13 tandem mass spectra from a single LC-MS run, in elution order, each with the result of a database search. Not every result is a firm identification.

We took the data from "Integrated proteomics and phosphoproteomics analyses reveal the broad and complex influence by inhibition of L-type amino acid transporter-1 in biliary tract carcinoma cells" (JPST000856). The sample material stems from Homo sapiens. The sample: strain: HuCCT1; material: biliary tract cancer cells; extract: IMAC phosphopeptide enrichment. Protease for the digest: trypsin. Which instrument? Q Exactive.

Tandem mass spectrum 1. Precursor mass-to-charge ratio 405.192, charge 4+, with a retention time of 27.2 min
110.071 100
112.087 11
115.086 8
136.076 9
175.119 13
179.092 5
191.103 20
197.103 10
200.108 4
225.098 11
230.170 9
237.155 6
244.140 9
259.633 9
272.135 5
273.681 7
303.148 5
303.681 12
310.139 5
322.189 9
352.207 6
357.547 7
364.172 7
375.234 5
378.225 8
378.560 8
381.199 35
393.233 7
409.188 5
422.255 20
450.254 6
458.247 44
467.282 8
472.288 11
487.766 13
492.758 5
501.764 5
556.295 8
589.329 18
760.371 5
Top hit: (+229.16)-YGRPPDSHHS(+79.97)R 99%
Molecular formula: C63[13C]4H102N22[15N]O22P; Calculated monoisotopic mass: 1616.7412 Da; Intensity explained: 75%
Fragment annotation:
H immonium 110.071
b6^2 458.247
y3-98 381.199
y3-98^2 191.103
a2 422.255
b3-17 589.329
y1 175.119
b3^2 303.681
int SH 225.098
R-17 immonium 112.087
int SH-28 197.103
Y immonium 136.076
cleaved tag 230.170
y4-98^2 259.633
y2-98 244.140
b1 393.233
b2 450.254
b4^2 352.207
int PPD 310.139
y5-98^2 303.148
b7^2 501.764
b7-18^2 492.758
y7-98^2 409.188

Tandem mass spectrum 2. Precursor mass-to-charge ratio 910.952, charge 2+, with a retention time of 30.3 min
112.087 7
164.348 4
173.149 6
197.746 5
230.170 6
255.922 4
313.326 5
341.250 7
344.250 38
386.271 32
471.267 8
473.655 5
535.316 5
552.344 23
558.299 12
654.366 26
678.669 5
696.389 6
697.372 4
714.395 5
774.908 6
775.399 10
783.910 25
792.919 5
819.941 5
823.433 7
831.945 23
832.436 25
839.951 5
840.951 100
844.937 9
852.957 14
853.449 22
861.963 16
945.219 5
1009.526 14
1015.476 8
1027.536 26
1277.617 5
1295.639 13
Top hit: (+229.16)-RPS(+79.97)PTSGDSRPAAGR 50%; or (+229.16)-RPSPTS(+79.97)GDSRPAAGR 15%; or (+229.16)-RPSPTSGDS(+79.97)RPAAGR 15%; or (+229.16)-RPSPT(+79.97)SGDSRPAAGR 10%
Fragment annotation, taking the likeliest candidate:
b1 386.271
b3-98 552.344
parent-98^2 861.963
b8-98 1009.526
y5 471.267
R-17 immonium 112.087
cleaved tag 230.170
b14-98^2 774.908
y7-18 696.389
y7 714.395
y7-17 697.372

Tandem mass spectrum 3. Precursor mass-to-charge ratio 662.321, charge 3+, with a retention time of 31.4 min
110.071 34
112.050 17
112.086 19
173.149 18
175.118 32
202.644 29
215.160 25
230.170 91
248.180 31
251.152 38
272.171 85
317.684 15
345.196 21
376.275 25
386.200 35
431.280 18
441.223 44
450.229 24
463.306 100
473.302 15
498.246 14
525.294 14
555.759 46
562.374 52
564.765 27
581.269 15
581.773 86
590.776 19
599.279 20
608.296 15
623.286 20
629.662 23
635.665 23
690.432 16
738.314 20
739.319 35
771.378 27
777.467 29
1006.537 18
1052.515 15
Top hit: (+229.16)-SRSHS(+79.97)DNDSQVSK(+229.16) 65%; or (+229.16)-SRS(+79.97)HSDNDSQVSK(+229.16) 25%; or (+229.16)-S(+79.97)RSHSDNDSQVSK(+229.16) 5%
Fragment annotation, taking the likeliest candidate:
y2 463.306
cleaved tag 230.170
y3 562.374
b8-98^2 555.759
b6-98^2 441.223
H immonium 110.071
y5 777.467
y1 376.275
parent-98^3 629.662
b9-98^2 599.279
R-17 immonium 112.086
y7 1006.537
y4 690.432
b2 473.302
b7-98^2 498.246

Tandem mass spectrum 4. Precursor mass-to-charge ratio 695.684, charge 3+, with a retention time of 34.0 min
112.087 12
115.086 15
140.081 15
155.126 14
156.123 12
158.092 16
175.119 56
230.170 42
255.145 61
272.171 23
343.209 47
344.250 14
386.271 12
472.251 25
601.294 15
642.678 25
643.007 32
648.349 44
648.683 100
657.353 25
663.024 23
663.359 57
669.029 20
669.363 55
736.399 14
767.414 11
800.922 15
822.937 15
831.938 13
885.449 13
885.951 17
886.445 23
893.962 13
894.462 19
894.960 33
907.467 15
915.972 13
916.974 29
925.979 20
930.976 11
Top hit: (+229.16)-RK(+229.16)TSQS(+79.97)EEEEAPR 40%; or (+229.16)-RK(+229.16)TS(+79.97)QSEEEEAPR 30%; or (+229.16)-RK(+229.16)T(+79.97)SQSEEEEAPR 25%
Fragment annotation, taking the likeliest candidate:
y2-17 255.145
y1 175.119
y3 343.209
cleaved tag 230.170
y4 472.251
parent-98^3 663.024
y2 272.171
y1-17 158.092
b10-98^2 822.937
y5 601.294
b1 386.271
R-17 immonium 112.087

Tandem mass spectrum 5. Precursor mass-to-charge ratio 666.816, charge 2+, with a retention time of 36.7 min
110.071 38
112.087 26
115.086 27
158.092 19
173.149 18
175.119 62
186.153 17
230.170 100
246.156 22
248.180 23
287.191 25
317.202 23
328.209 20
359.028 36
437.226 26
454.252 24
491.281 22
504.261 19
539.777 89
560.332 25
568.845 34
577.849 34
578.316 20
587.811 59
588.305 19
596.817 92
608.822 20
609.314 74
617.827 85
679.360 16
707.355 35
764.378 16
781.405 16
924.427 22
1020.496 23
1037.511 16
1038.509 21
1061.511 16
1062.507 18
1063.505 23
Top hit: (+229.16)-GFGSEGS(+79.97)RAR 99%
Molecular formula: C49[13C]4H87N17[15N]O20P; Calculated monoisotopic mass: 1331.6186 Da; Intensity explained: 34%
Fragment annotation:
cleaved tag 230.170
parent-98^2 617.827
y1 175.119
b5 707.355
R-17 immonium 112.087
b1 287.191
y2 246.156
b3 491.281
b4 578.316
y1-17 158.092
b6 764.378
a5 679.360

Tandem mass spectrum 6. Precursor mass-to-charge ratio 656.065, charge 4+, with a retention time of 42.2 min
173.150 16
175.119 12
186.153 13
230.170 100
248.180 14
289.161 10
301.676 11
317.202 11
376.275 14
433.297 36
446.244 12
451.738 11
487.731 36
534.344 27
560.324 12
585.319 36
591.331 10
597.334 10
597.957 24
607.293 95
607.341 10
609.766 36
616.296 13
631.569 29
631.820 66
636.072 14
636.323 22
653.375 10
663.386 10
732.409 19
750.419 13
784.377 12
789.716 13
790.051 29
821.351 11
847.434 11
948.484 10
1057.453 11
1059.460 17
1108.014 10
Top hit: (+229.16)-SERPC(+57.02)DEDK(+229.16)TDS(+79.97)ETGK(+229.16) 65%; or (+229.16)-SERPC(+57.02)DEDK(+229.16)T(+79.97)DSETGK(+229.16) 35%
Fragment annotation, taking the likeliest candidate:
cleaved tag 230.170
parent-98^4 iso1 631.820
b6^2 487.731
y2 433.297
b3-17 585.319
b8^2 609.766
parent-98^4 631.569
y3 534.344
b11^3 597.957
y5-98 732.409
y1 376.275
b2 446.244
b3^2 301.676
b1 317.202
y6-98 847.434
y7-98 948.484
y4 663.386
y8-98^2 653.375

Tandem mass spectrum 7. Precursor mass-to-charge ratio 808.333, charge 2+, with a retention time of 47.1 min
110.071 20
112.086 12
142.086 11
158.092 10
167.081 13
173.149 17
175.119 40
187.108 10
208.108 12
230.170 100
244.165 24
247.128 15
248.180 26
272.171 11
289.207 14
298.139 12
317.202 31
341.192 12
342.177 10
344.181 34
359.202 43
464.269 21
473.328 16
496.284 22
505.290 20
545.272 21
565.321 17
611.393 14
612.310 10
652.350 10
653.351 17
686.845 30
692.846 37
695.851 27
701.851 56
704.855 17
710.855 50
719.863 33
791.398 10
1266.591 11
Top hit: (+229.16)-SFTSSS(+79.97)PSS(+79.97)PSR 65%; or (+229.16)-SFTSS(+79.97)SPSS(+79.97)PSR 20%; or (+229.16)-SFTSSS(+79.97)PS(+79.97)SPSR 5%
Fragment annotation, taking the likeliest candidate:
cleaved tag 230.170
y3 359.202
y1 175.119
b1 317.202
b2 464.269
b3 565.321
a1 289.207
R-17 immonium 112.086
y3-18 341.192
y6-98 612.310
y1-17 158.092
y3-17 342.177
b4 652.350

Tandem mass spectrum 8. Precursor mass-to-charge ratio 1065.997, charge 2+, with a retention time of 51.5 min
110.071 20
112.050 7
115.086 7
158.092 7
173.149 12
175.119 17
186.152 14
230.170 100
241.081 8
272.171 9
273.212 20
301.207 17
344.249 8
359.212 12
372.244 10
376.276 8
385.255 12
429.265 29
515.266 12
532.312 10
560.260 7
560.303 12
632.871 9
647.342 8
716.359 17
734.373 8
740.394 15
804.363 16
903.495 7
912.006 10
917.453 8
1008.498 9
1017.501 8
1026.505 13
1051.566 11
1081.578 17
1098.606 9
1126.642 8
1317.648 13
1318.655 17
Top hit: (+229.16)-AAGMSS(+79.97)PGAQSHPEELPR 90%; or (+229.16)-AAGMSSPGAQS(+79.97)HPEELPR 10%
Molecular formula: C83[13C]4H141N25[15N]O32PS; Calculated monoisotopic mass: 2129.9768 Da; Intensity explained: 61%
Fragment annotation, taking the likeliest candidate:
cleaved tag 230.170
b3 429.265
a1 273.212
H immonium 110.071
y1 175.119
y12 iso1 1318.655
b6-98 716.359
b1 301.207
y6 740.394
y12 1317.648
y3 385.255
b4 560.303
a4 532.312
b2 372.244
y2 272.171
a2 344.249
b5 647.342
y1-17 158.092

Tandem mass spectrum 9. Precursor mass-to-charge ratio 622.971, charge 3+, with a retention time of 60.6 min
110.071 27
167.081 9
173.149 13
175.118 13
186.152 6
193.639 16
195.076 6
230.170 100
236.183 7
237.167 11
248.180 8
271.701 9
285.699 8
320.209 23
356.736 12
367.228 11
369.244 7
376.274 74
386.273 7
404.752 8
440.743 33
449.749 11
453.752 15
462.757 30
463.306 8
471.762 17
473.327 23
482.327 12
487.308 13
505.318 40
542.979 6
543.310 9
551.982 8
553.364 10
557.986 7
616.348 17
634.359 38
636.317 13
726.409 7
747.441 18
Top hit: (+229.16)-RLAS(+79.97)TS(+79.97)DIEEK(+229.16) 65%; or (+229.16)-RLAS(+79.97)T(+79.97)SDIEEK(+229.16) 30%
Fragment annotation, taking the likeliest candidate:
cleaved tag 230.170
y1 376.274
y2 505.318
y3 634.359
b4-98^2 320.209
y4 747.441
y3-18 616.348
b1^2 193.639
y2-18 487.308
b2-17 482.327
b3-17 553.364
b3^2 285.699
b1 386.273

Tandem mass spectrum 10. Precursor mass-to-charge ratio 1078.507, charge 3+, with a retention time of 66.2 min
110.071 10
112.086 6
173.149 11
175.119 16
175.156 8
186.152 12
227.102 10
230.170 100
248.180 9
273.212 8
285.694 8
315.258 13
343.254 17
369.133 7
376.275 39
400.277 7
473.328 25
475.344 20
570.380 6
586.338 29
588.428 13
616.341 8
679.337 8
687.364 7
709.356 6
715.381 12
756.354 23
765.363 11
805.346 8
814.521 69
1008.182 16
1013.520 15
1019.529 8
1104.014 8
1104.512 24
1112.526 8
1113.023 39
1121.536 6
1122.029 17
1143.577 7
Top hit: (+229.16)-LGADES(+79.97)EEEGRRGSLS(+79.97)NAGDPEIVK(+229.16) 40%; or (+229.16)-LGADES(+79.97)EEEGRRGS(+79.97)LSNAGDPEIVK(+229.16) 40%; or (+229.16)-LGADESEEEGRRGS(+79.97)LS(+79.97)NAGDPEIVK(+229.16) 10%
Fragment annotation, taking the likeliest candidate:
cleaved tag 230.170
y5 814.521
y1 376.275
b4 586.338
y2 475.344
b1 343.254
a1 315.258
y3 588.428
b5 715.381
b2 400.277
R-17 immonium 112.086

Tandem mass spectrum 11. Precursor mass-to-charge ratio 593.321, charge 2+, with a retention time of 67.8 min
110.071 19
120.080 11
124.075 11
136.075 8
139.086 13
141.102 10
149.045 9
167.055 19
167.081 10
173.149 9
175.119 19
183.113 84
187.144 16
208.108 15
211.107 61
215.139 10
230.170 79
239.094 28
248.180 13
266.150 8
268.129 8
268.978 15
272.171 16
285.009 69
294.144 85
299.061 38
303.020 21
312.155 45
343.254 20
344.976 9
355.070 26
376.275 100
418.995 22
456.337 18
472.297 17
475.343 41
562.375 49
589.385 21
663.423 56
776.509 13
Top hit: (+42.01)-S(+79.97)VTLTSVK(+229.16) 65%; or (+42.01)-SVT(+79.97)LTSVK(+229.16) 30%
Fragment annotation, taking the likeliest candidate:
y1 376.275
cleaved tag 230.170
b2-98 211.107
y4 663.423
y3 562.375
b3-98 312.155
y2 475.343
y5 776.509

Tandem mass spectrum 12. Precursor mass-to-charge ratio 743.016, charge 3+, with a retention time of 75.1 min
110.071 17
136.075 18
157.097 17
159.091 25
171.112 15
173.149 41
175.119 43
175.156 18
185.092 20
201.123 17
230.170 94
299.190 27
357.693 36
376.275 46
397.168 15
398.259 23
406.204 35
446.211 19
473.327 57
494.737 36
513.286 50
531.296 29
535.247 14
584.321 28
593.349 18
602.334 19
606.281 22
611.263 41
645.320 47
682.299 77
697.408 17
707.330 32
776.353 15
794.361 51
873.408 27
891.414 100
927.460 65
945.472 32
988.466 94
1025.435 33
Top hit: (+229.16)-S(+79.97)VDALDDLTPPSTAESGSR 99%
Molecular formula: C86[13C]4H149N23[15N]O39P; Calculated monoisotopic mass: 2226.0256 Da; Intensity explained: 68%
Fragment annotation:
y9 891.414
y10 988.466
cleaved tag 230.170
b4 682.299
b7-98 927.460
y8 794.361
b3-98 513.286
y1 175.119
b3 611.263
y10^2 494.737
y4 406.204
b7 1025.435
y7 707.330
b4-98 584.321
y9-18 873.408
b2-98 398.259
y6 606.281
int PS 185.092
y9^2 446.211
int PS-28 157.097
b5-98 697.408
y8-18 776.353
b1 397.168
y5 535.247

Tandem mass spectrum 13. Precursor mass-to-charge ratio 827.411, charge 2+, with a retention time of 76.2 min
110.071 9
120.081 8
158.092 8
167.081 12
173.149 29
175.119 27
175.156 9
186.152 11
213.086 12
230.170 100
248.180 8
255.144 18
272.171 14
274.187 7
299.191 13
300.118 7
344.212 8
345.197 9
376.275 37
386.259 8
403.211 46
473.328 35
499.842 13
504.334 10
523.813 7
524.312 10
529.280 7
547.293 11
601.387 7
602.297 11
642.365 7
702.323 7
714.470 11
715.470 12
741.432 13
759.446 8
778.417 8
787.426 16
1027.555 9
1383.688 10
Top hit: (+229.16)-S(+79.97)TELVLSPDMPR 95%; or (+229.16)-ST(+79.97)ELVLSPDMPR 5%
Molecular formula: C65[13C]4H118N16[15N]O25PS; Calculated monoisotopic mass: 1652.8048 Da; Intensity explained: 44%
Fragment annotation, taking the likeliest candidate:
cleaved tag 230.170
y3 403.211
y1 175.119
y2-17 255.144
y2 272.171
b5-98 741.432
y9 1027.555
y1-17 158.092
parent-98^2 778.417
y6 702.323
b3-98 529.280
b4-98 642.365
int SPD 300.118